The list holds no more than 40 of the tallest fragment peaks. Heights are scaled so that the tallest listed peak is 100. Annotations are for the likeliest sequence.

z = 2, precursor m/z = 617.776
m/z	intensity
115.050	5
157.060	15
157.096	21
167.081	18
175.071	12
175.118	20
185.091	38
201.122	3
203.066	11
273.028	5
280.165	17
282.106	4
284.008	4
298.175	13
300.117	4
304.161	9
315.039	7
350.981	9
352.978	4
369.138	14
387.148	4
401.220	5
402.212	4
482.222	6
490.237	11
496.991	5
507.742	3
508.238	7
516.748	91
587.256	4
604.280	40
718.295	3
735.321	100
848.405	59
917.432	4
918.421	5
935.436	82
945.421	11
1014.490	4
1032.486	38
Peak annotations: 175.12: y1 +R; 304.16: y2 +E; 490.24: y3 +W; 604.28: y4 +N; 735.32: y5 +M; 848.41: y6 +I; 935.44: y7 +S; 1032.49: y8 +P; 516.75: y8 2+; 203.07: b2 +SD; 300.12: b3 +P; 387.15: b4 +S; 587.26: y4-NH3; 718.30: y5-NH3; 917.43: y7-H2O; 507.74: y8-H2O 2+; 508.24: y8-NH3 2+; 282.11: b3-H2O; 369.14: b4-H2O; 482.22: b5-H2O; 175.07: a2; 157.10: internal PS-CO; 167.08: internal PS-H2O; 185.09: internal PS; 201.12: internal SI; 280.17: internal PSI-H2O; 298.18: internal PSI
Possible identities:
#1 SDPSIMNWER - very high, 99%
Modifications: none
Elemental formula: C52H79N15O18S
Bond coverage: 8 of 9
From protein: E3 ubiquitin-protein ligase DZIP3 (DZIP3, Q86Y13)
Residues: 1027-1036
Taxon: Homo sapiens
Residues the ladder does not order: S1-D2

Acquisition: The sample is from Homo sapiens. Proteins were digested with trypsin. Tandem mass spectra were obtained by HCD.